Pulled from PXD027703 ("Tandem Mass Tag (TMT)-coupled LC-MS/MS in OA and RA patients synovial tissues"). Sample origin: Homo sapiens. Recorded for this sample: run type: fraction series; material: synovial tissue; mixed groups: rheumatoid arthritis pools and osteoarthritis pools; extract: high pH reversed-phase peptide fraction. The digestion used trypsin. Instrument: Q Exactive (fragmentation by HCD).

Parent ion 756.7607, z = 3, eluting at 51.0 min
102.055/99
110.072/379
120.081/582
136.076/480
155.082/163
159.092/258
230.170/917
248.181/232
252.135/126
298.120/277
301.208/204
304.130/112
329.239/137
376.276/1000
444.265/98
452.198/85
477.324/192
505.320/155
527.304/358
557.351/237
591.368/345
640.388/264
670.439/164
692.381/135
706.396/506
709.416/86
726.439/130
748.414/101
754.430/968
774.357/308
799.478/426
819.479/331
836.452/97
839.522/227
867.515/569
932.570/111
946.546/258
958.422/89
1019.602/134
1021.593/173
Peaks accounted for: 376.276: y1, 754.430: b5, 230.170: cleaved tag, 867.515: b6, 706.396: y4, 527.304: b3, 591.368: y3, 819.479: y5, 640.388: b4, 839.522: a6, 301.208: b1, 477.324: y2, 1021.593: b8, 155.082: internal PG, 692.381: y11-H2O++, 1019.602: y7, 726.439: a5, 252.135: internal PGP, 932.570: y6, 102.055: immonium E
Top hit: [+229.1629]-APEINLPGPMSLIDNTK[+229.1629]
Probability: 0.99
Modified residues: a TMT 6/10/11-plex tag on the N-terminus and a TMT 6/10/11-plex tag on K17 | Precursor error: +0.1 ppm | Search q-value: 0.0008 | Measured neutral mass: 2267.260 Da